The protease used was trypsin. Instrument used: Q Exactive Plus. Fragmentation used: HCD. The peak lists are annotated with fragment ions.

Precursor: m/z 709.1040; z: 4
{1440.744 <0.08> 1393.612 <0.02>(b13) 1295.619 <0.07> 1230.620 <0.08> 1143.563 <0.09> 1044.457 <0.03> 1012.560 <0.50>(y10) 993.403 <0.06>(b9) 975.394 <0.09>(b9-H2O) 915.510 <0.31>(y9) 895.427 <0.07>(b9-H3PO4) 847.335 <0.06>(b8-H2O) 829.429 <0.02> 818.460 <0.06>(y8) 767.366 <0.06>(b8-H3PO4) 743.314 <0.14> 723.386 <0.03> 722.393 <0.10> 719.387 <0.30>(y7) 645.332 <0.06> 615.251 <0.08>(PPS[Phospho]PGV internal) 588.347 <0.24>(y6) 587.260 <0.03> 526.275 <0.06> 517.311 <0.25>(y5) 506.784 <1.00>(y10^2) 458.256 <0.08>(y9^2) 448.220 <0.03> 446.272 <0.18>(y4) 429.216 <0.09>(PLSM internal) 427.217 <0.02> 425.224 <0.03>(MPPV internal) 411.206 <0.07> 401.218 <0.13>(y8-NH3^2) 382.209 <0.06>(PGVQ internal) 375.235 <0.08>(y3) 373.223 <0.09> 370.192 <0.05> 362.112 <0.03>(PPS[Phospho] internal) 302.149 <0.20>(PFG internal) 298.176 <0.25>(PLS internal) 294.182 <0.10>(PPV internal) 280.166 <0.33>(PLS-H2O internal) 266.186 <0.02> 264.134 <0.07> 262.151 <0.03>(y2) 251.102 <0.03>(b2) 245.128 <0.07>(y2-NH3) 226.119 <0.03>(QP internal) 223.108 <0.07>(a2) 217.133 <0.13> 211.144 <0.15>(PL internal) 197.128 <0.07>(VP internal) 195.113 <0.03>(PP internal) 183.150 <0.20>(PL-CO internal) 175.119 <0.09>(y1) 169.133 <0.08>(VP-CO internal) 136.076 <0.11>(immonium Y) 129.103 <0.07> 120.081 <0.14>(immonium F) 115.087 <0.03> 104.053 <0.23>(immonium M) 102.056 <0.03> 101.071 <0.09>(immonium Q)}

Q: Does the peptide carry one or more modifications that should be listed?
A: Yes, it bears phosphorylation on S5.

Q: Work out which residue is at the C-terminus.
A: Arginine, symbol R.

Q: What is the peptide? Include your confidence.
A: YSPPS[Phospho]PGVQPFGVPLSMPPVMAAALSR (prob. 0.95); alternatively YS[Phospho]PPSPGVQPFGVPLSMPPVMAAALSR (prob. 0.05)